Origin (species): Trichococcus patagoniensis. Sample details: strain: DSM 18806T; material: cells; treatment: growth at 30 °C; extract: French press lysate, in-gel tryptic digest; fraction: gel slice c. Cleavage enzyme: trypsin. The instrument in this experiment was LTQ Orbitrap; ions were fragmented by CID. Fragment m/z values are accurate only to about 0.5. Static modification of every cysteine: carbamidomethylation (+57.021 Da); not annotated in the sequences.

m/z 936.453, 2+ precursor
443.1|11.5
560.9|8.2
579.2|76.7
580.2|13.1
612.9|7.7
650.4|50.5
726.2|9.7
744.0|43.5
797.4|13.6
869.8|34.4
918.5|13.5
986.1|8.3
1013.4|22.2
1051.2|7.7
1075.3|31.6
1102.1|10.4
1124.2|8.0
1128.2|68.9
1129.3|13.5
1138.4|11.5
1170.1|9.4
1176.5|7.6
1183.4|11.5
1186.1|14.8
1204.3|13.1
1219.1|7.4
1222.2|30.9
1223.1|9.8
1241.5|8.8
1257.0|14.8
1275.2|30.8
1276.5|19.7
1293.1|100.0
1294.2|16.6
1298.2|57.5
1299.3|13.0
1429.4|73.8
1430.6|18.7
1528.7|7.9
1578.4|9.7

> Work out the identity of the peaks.
443.1 [b4], 560.9 [y5-18], 579.2 [y5], 580.2 [y5+i], 612.9 [b6-18], 650.4 [y6], 726.2 [b7-18], 744.0 [b7], 797.4 [y7], 1013.4 [y9], 1075.3 [b10], 1128.2 [y10], 1129.3 [y10+i], 1204.3 [b11-18], 1222.2 [b11], 1223.1 [b11+i], 1241.5 [y11], 1293.1 [b12], 1294.2 [b12+i], 1298.2 [y12], 1299.3 [y12+i], 1429.4 [y13], 1430.6 [y13+i], 1528.7 [y14], 1578.4 [b15]

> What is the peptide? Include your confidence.
ETLVMGLDDTFAPMGFK
Confidence in the match: 0.99

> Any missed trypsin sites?
Count: 0.